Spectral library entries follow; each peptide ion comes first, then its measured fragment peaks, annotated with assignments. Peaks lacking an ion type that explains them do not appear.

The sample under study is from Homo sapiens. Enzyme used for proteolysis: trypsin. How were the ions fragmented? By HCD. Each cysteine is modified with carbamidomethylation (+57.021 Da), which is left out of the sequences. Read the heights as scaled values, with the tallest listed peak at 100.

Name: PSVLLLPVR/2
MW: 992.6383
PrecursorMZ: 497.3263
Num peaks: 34
157.097 27 a2
159.113 3 internal-SV-28
167.081 31 b2-18
169.133 2 internal-PV-28
175.119 12 y1
185.092 46 b2
185.165 3 internal-VL-28
187.107 2 internal-SV
197.128 3 internal-PV
199.180 2 internal-LL-28
213.159 4 internal-VL
227.175 3 internal-LL
256.165 3 a3
266.150 43 b3-18
284.160 45 b3
300.192 3 internal-SVL
326.241 3 internal-VLL
354.213 14 y3-17
369.249 15 a4
371.240 36 y3
379.235 5 b4-18
397.244 23 b4
467.297 3 y4-17
482.335 5 a5
484.323 54 y4
492.318 5 b5-18
510.328 7 b5
595.418 1 a6
597.407 96 y5
623.412 1 b6
710.491 100 y6
809.559 60 y7
878.582 4 y8-18
896.591 76 y8
How sure: 99%